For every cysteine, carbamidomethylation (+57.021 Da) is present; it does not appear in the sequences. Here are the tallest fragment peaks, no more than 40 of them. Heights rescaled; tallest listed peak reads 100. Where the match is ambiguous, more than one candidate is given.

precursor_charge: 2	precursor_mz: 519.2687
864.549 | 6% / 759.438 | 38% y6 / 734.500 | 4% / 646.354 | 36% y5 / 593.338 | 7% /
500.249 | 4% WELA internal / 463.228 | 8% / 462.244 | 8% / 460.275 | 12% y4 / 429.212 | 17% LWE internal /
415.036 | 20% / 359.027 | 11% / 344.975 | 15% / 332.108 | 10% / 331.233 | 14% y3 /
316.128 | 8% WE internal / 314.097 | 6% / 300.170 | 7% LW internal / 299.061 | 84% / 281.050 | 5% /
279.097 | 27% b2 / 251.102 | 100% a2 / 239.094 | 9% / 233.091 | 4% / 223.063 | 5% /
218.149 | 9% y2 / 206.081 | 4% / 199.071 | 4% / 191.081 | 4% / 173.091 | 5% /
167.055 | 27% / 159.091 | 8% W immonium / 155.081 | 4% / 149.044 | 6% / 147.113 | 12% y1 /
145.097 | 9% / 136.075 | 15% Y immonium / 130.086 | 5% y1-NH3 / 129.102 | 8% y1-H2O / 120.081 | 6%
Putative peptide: DYLWELAK
How sure: near certain
Precursor mass error: -0.1 ppm | Matched intensity: 54% | Backbone bonds with an ion: 6 of 7 | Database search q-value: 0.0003 | Neutral mass: 1036.523 Da | Residues the ladder does not order: D1-Y2

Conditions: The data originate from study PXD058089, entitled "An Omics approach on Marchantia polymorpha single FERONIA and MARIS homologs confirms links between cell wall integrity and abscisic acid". The sample analysed here came from Marchantia polymorpha. Recorded for this sample: run type: fraction series; material: thallus with rhizoids; pooled conditions: Tak-1, Tak-2, Mpfer-1, Mpmri-1; extract: strong cation exchange fractionation; fraction: SCX fraction 6. Proteins were subjected to digestion with trypsin. The fragmentation method was HCD, and the measurements were made on Q Exactive Plus.